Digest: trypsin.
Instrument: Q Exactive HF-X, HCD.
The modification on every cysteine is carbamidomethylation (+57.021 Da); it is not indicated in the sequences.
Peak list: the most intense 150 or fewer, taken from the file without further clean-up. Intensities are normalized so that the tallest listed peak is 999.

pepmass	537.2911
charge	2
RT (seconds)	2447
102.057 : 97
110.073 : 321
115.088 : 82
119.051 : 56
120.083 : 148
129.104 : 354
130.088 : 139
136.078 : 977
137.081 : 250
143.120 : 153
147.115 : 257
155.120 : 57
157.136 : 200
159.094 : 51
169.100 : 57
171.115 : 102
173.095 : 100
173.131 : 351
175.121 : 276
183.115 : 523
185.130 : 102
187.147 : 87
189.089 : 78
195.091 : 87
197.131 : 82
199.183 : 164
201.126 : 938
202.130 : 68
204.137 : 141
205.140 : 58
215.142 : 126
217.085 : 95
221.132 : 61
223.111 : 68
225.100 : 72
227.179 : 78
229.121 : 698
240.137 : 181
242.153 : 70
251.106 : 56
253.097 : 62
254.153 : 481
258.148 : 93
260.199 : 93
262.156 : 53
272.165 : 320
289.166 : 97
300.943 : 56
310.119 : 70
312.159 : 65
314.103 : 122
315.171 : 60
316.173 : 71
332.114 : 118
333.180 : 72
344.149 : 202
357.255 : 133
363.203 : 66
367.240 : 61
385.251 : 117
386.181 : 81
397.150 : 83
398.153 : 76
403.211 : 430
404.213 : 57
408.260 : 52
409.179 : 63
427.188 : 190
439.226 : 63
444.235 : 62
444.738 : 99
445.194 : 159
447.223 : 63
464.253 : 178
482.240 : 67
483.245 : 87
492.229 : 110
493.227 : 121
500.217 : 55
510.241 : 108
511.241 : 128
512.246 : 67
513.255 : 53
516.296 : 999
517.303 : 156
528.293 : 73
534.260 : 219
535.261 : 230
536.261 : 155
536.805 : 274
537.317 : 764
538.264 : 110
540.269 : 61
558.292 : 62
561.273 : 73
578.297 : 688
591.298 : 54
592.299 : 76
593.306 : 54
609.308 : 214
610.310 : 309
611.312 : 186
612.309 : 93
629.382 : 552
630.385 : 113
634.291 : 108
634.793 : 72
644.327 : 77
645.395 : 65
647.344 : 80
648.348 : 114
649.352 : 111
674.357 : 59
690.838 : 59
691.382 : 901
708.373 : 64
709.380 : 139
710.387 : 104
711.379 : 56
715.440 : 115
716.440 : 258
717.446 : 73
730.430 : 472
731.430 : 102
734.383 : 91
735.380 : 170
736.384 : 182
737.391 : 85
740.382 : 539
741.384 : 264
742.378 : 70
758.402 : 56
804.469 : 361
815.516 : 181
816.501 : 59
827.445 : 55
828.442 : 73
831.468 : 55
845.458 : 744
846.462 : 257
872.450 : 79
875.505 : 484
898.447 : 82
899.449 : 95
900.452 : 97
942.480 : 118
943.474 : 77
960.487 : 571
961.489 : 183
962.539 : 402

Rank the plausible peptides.
LDDTLLNNR [secure, 99%]

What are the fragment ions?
{"175.121": "y1 +R", "289.166": "y2 +N", "403.211": "y3 +N", "516.296": "y4 +L", "629.382": "y5 +L", "730.430": "y6 +T", "845.458": "y7 +D", "960.487": "y8 +D", "229.121": "b2 +LD", "344.149": "b3 +D", "445.194": "b4 +T", "386.181": "y3-NH3", "827.445": "y7-H2O", "942.480": "y8-H2O", "427.188": "b4-H2O", "540.269": "b5-H2O", "201.126": "a2", "314.103": "internal DDT-H2O", "332.114": "internal DDT", "202.130": "a2 M+1", "404.213": "y3 M+1", "517.303": "y4 M+1", "630.385": "y5 M+1", "731.430": "y6 M+1", "846.462": "y7 M+1", "961.489": "y8 M+1"}

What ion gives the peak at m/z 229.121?
That peak, m/z 229.121, is b2: the first 2 residues (LD), charge 1+.

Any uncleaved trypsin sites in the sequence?
No missed cleavages.

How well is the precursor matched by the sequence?
Taking 537.2829 as the calculated m/z, the error equals +15.2 ppm.